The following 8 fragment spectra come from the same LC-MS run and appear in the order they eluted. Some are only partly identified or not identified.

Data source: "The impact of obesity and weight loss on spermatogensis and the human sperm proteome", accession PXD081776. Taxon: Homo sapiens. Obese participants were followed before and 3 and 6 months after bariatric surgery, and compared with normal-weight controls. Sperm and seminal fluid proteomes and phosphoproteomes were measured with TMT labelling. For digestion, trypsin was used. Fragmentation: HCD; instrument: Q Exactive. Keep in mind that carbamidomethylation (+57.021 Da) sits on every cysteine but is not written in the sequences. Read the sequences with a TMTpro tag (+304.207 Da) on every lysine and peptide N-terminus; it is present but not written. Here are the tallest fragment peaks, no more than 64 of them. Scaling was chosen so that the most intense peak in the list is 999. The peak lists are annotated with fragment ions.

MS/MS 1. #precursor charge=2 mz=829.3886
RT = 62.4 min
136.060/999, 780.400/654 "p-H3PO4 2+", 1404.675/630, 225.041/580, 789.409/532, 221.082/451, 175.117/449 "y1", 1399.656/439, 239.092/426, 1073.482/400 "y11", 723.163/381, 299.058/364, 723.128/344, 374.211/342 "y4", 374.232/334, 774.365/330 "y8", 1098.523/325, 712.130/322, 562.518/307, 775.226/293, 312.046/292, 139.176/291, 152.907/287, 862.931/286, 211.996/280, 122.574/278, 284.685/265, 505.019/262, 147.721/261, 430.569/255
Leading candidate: S(+79.97)LGNQPSSEAAGR
Reliability: high, 90%
Alternative assignments: nothing close
Calculated mass: 1656.7793 Da
Error: -10.1 ppm
Matched intensity: 19%
Measured neutral mass: 1656.763 Da

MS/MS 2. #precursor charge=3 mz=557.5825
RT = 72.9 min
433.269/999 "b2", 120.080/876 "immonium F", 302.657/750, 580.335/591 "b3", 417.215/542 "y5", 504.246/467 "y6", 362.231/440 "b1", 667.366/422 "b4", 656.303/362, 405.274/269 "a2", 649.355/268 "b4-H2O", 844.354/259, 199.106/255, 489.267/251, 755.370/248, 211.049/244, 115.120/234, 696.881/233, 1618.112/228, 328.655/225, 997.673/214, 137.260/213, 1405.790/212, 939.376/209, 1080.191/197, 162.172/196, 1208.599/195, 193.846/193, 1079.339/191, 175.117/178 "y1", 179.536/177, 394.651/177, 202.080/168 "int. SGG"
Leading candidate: GAFSSVS(+79.97)M(+15.99)SGGAGR
Reliability: moderate, 65%
Alternative assignments: GAFSS(+79.97)VSM(+15.99)SGGAGR (very low, 30%)
These differ only in where the modification sits.
Measured neutral mass: 1669.726 Da

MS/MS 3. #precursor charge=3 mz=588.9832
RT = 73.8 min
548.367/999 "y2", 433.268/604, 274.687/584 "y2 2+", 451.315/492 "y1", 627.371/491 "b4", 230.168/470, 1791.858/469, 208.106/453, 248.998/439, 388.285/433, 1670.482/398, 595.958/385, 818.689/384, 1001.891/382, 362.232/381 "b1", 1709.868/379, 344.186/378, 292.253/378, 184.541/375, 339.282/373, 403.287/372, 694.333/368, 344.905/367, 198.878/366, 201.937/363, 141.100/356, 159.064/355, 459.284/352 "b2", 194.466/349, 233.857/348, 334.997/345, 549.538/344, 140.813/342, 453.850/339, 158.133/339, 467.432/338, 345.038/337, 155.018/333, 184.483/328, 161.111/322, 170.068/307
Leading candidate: GPPASS(+79.97)PAPAPK
Reliability: moderate, 75%
Alternative assignments: GPPAS(+79.97)SPAPAPK (very low, 15%)
These differ only in where the modification sits.
Measured neutral mass: 1763.928 Da

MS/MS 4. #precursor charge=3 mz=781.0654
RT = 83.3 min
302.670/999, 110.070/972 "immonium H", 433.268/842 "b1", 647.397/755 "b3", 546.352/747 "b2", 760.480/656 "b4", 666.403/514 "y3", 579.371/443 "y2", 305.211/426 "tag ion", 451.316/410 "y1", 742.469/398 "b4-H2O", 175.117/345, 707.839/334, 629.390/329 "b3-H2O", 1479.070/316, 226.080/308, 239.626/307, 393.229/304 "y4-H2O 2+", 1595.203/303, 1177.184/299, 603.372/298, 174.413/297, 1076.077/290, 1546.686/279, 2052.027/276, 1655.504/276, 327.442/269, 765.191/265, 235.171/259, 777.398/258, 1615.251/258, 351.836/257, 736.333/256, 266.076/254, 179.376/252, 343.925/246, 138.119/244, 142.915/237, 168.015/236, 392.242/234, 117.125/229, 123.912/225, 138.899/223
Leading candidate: QITIPS(+79.97)QEQEHSQK
Reliability: high, 85%
Alternative assignments: QITIPSQEQEHS(+79.97)QK (very low, 10%)
These differ only in where the modification sits.
Calculated mass: 2340.1972 Da
Error: -9.7 ppm
Matched intensity: 43%
Measured neutral mass: 2340.174 Da

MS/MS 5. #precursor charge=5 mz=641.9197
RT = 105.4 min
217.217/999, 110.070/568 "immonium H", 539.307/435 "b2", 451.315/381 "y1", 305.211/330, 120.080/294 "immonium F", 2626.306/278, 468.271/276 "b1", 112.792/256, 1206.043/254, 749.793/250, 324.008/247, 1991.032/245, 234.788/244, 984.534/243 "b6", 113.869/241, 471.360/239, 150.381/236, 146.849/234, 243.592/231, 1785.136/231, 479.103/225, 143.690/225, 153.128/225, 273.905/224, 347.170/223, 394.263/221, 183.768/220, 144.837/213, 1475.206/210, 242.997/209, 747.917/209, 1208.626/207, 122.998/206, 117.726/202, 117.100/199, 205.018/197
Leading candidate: YALGFQHALS(+79.97)PSTS(+79.97)TCKHK
Reliability: very low, 15%
Alternative assignments: YALGFQHALS(+79.97)PS(+79.97)TSTCKHK (very low, 15%); YALGFQHALS(+79.97)PST(+79.97)STCKHK (very low, 10%); YALGFQHALS(+79.97)PSTST(+79.97)CKHK (very low, 10%)
These differ only in where the modification sits.
Measured neutral mass: 3204.562 Da

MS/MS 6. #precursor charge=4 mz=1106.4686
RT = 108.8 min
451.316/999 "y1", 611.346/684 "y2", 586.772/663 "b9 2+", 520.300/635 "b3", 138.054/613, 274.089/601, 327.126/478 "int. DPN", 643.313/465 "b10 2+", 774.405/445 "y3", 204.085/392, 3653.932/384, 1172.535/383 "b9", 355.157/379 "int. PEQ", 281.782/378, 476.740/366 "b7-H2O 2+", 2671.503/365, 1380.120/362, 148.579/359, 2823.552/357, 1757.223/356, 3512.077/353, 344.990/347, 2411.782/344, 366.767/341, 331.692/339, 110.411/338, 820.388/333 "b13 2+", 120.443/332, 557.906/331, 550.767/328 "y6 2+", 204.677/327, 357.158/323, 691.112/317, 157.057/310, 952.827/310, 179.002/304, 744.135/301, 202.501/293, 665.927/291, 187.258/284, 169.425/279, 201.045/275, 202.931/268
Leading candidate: GSAPHSESDLPEQEEEILGS(+79.97)DDDEQEDPNDYCK
Reliability: high, 90%
Alternative assignments: nothing close
Calculated mass: 4421.8776 Da
Error: -7.3 ppm
Matched intensity: 36%
Measured neutral mass: 4421.845 Da

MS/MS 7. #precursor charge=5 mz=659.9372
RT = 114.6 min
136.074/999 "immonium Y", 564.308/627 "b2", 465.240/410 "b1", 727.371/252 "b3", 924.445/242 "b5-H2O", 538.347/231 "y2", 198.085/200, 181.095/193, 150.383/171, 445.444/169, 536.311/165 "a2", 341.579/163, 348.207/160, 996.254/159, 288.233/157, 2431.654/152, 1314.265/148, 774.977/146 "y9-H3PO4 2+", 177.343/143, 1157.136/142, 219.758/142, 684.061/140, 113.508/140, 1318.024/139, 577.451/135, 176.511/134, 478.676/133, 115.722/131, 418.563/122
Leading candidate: CVYQSLYMGNEPT(+79.97)PTKSLSK
Reliability: low, 50%
Alternative assignments: CVYQSLYMGNEPTPTKS(+79.97)LSK (very low, 15%); CVYQS(+79.97)LYMGNEPTPTKSLSK (very low, 10%); CVYQSLYMGNEPTPT(+79.97)KSLSK (very low, 5%)
These differ only in where the modification sits.
Measured neutral mass: 3294.650 Da

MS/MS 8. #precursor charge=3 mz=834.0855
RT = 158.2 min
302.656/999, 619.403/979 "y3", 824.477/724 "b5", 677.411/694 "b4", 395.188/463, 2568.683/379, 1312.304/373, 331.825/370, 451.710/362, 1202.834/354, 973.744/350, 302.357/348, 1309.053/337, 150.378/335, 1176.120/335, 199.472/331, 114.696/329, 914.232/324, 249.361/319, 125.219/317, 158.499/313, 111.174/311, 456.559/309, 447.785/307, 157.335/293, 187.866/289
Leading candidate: LTSAFPDSLY(+79.97)ECLPAK
Reliability: very low, 35%
Alternative assignments: LTSAFPDS(+79.97)LYECLPAK (very low, 25%)
These differ only in where the modification sits.
Measured neutral mass: 2499.235 Da